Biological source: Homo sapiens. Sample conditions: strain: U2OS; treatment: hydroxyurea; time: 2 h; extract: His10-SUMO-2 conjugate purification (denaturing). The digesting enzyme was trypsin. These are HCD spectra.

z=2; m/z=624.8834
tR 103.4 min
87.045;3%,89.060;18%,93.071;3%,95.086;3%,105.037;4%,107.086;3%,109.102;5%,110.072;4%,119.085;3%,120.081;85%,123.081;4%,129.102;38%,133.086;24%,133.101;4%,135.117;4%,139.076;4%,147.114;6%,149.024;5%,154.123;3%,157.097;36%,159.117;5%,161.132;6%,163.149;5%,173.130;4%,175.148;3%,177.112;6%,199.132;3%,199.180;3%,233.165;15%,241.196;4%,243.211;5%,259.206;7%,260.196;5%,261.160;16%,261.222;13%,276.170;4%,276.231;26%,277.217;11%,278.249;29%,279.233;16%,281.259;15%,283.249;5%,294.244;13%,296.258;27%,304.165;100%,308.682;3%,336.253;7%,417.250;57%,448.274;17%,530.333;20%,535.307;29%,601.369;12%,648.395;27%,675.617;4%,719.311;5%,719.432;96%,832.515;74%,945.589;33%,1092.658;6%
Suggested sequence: (+43.01)-LFLIAISSTLK (very high)
Calculated mass: 1247.7489 Da; Bonds covered: 9 of 10
What each peak is:
imm(F) 120.081
a1 129.102
y1 147.114
b1 157.097
int(FL-CO) 233.165
y2 260.196
int(FL) 261.160
a2 276.170
b2 304.165
b3 417.250
y4 448.274
b4 530.333
y5 535.307
b5 601.369
y6 648.395
y7 719.432
y8 832.515
y9 945.589
y10 1092.658